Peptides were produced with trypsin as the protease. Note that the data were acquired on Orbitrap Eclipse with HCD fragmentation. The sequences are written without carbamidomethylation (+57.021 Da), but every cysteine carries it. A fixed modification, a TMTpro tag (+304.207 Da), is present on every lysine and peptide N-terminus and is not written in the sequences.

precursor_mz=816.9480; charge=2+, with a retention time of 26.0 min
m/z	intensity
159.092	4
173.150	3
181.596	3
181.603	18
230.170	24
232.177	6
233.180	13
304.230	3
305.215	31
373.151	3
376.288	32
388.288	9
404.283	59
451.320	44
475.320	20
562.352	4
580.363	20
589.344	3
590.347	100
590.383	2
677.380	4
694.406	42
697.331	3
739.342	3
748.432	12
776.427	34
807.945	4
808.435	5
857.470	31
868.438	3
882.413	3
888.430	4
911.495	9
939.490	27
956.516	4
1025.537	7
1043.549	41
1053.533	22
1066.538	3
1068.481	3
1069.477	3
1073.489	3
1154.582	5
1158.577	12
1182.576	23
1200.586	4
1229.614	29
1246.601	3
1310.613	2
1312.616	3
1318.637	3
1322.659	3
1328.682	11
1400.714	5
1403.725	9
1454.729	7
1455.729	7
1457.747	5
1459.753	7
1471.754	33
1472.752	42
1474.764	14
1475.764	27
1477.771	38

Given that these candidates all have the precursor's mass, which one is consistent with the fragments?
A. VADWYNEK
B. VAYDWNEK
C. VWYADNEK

Select A (VADWYNEK).

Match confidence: confident, 99%
Peaks accounted for:
  451.32 y1
  580.36 y2
  694.41 y3
  857.47 y4
  1043.55 y5
  1158.58 y6
  1229.61 y7
  404.28 b1
  475.32 b2
  590.35 b3
  776.43 b4
  939.49 b5
  1053.53 b6
  1182.58 b7
  677.38 y3-NH3
  1025.54 y5-H2O
  376.29 a1
  562.35 a3
  748.43 a4
  911.50 a5
  1154.58 a7
  807.95 p-H2O 2+
  808.44 p-NH3 2+
  373.15 internal ADW
  159.09 imm. W
  305.22 cleaved tag